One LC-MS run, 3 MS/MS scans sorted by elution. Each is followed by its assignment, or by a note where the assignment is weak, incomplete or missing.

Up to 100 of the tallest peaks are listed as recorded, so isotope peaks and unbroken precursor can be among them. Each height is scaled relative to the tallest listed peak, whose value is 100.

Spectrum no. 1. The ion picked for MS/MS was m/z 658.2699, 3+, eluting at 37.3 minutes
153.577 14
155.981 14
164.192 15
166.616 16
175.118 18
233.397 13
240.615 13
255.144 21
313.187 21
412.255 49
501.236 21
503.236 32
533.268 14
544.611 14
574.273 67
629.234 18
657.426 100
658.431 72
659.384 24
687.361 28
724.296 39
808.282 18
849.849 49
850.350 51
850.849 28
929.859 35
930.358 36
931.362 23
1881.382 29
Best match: none found

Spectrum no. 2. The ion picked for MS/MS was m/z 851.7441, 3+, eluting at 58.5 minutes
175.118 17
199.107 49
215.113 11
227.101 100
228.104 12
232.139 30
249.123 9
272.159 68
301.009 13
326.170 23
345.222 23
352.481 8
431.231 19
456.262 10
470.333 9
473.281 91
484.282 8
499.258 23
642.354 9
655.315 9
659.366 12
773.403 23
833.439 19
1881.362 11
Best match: no reliable match

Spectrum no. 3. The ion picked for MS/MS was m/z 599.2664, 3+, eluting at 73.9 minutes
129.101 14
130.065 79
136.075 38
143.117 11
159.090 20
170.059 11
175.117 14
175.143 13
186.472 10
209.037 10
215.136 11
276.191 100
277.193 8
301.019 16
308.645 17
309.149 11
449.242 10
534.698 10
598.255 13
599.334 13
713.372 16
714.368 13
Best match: unknown

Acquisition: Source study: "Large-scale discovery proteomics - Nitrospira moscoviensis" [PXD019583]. The sample material stems from Nitrospira moscoviensis. The sample: run type: fraction series; strain: M-1; genome: NZ_CP011801.1; material: cells; medium: NOB mineral salts medium with nitrite; setting: membrane bioreactor, steady state; extract: soluble protein fraction, high pH reversed-phase fractionated; fraction: high pH fraction 5. The digestion used trypsin. Spectrometer: Q Exactive.